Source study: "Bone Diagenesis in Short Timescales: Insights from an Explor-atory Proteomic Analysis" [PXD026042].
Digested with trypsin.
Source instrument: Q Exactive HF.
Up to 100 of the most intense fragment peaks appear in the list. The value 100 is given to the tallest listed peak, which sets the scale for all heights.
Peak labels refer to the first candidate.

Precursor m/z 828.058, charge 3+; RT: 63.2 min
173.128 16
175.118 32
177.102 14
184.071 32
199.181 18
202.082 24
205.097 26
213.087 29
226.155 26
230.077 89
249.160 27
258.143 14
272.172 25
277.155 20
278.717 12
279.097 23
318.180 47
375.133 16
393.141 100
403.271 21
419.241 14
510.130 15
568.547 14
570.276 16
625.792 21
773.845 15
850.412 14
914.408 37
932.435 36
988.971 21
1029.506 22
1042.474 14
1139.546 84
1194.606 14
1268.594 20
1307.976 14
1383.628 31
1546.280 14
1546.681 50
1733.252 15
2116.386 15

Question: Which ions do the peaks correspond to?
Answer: 175.118 is y1+; 914.408 is y7+; 1139.546 is y9+; 570.276 is y9++; 1268.594 is y10+; 1383.628 is y11+; 1546.681 is y12+; 773.845 is y12++; 932.435 is y15++; 988.971 is y16++; 230.077 is b2+; 393.141 is b3+; 625.792 is y10-H2O++; 375.133 is b3-H2O+; 202.082 is a2+; 177.102 is GF-CO internal; 205.097 is GF internal; 226.155 is PK internal; 249.160 is YL-CO internal; 277.155 is YL internal; 279.097 is DY internal; 318.180 is LGF internal

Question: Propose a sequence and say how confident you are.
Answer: NDYLLGFLYDEPKGEQFYDR
Conf.: very high
Not ruled out: none found

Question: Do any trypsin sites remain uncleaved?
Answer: Missed cleavage count: 1; located after K13.

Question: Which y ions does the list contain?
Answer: y1, y7, y9, y10, y11, y12, y15 and y16.